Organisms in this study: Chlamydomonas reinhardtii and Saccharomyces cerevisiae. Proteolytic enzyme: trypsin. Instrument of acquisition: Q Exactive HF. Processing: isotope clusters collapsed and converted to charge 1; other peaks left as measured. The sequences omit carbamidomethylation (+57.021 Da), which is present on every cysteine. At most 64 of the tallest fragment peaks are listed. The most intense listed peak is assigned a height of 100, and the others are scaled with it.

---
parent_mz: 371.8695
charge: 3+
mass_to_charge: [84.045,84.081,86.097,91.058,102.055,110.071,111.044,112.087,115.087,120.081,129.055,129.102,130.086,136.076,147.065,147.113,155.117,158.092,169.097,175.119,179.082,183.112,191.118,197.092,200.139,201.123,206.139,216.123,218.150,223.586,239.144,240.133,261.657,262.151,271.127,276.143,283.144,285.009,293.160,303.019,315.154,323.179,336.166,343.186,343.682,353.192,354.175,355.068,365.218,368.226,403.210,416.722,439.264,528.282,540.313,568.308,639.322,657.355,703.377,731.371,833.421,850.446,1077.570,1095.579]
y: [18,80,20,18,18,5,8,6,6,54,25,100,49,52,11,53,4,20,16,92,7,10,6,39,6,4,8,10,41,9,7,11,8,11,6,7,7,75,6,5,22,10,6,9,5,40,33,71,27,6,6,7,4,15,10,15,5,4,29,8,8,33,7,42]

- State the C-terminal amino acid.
  Lysine [K].

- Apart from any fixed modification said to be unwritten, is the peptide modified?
  The answer is no.

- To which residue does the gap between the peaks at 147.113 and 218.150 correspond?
  The peaks are 71.037 apart, matching alanine (A) with residue mass 71.037.

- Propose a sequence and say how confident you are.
  1. EKKAEYFAK, 99%

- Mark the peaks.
  129.102 y1-H2O; 84.081 K-NH3 immonium; 120.081 F immonium; 147.113 y1; 136.076 Y immonium; 130.086 y1-NH3; 218.150 y2; 365.218 y3; 84.045 E-H2O immonium; 102.055 a1; 568.308 b5-H2O; 528.282 y4; 240.133 b2-H2O; 183.112 y3(2+); 731.371 b6-H2O; 200.139 y2-H2O; 368.226 b3-H2O; 439.264 b4-H2O; 201.123 y2-NH3

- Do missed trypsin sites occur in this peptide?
  2, after K2 and K3.

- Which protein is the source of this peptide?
  Large ribosomal subunit protein uL10 (RPP0, P05317, Saccharomyces cerevisiae), residues 6 to 14.